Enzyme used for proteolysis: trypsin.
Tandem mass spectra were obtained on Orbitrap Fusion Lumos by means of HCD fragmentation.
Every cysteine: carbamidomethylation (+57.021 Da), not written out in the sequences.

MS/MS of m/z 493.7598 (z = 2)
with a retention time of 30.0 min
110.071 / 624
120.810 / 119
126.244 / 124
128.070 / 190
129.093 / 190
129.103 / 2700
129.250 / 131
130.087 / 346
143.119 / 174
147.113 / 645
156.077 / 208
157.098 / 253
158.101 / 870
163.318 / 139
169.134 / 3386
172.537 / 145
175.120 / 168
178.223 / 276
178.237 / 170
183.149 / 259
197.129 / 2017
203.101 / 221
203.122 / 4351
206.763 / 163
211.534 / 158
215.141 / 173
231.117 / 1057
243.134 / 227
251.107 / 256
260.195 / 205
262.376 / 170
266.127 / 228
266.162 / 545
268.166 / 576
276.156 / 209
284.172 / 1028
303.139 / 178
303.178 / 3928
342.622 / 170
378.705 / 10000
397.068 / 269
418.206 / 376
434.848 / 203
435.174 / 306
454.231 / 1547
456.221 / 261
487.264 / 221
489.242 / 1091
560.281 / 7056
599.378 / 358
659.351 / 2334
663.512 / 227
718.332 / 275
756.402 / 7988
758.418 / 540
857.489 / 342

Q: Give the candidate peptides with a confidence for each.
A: MVPVAADQR (0.99)

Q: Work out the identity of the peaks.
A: y1 175.120, y2 303.178, y3 418.206, y4 489.242, y5 560.281, y6 659.351, y7 756.402, y7++ 378.705, b2 231.117, a2 203.122, internal VP-CO 169.134, internal VP 197.129, internal PVA 268.166, internal PVAAD 454.231

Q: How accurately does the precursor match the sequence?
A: Error +3.6 ppm vs. calculated m/z 493.7580.

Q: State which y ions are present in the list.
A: y1, y2, y3, y4, y5, y6 and y7.